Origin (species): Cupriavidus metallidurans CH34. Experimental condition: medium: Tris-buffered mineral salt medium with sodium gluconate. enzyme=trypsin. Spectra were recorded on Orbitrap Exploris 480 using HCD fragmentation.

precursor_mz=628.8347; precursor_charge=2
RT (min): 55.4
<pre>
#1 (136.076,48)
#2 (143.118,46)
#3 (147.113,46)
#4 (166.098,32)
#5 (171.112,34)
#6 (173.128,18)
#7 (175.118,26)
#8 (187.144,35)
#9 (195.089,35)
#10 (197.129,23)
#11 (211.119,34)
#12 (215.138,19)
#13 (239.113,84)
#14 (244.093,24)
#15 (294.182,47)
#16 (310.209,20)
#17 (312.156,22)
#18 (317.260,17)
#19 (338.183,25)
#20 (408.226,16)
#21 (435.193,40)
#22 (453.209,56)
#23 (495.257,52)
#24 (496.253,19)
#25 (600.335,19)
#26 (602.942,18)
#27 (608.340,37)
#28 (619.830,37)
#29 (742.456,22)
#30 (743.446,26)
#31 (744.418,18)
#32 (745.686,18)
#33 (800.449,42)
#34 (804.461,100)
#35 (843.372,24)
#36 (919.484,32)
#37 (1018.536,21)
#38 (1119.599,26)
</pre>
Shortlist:
1. HTVDPVLSNFK (confident)
Precursor error: -1.0 ppm
Intensity explained: 54%
Interpreted peaks: 147.113 -> y1; 294.182 -> y2; 408.226 -> y3; 495.257 -> y4; 608.340 -> y5; 804.461 -> y7; 919.484 -> y8; 1119.599 -> y10; 239.113 -> b2; 338.183 -> b3; 453.209 -> b4; 435.193 -> b4-H2O; 211.119 -> a2; 619.830 -> precursor-H2O²⁺; 197.129 -> int(PV); 312.156 -> int(VDP)